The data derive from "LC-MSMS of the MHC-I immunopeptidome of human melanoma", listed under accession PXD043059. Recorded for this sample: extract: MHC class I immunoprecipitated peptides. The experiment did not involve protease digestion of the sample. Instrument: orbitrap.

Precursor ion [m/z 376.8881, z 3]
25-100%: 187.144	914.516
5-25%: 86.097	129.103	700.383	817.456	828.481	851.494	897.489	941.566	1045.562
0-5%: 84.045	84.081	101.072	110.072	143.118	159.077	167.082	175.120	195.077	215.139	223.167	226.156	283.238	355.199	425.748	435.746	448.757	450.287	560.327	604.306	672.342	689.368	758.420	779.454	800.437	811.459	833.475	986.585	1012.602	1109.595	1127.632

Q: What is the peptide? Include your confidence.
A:
1. TIPKEQRTR, 99%

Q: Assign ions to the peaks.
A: {"175.120": "y1", "560.327": "y4", "689.368": "y5", "817.456": "y6", "914.516": "y7", "215.139": "b2", "672.342": "y5-NH3", "800.437": "y6-NH3", "897.489": "y7-NH3", "448.757": "y7-H2O++", "187.144": "a2", "226.156": "internal PK", "355.199": "internal PKE", "84.045": "imm E-H2O", "84.081": "imm K-NH3", "86.097": "imm L/I", "101.072": "imm Q"}

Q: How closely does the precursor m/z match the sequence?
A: The computed m/z is 376.8876; the error is therefore +1.2 ppm.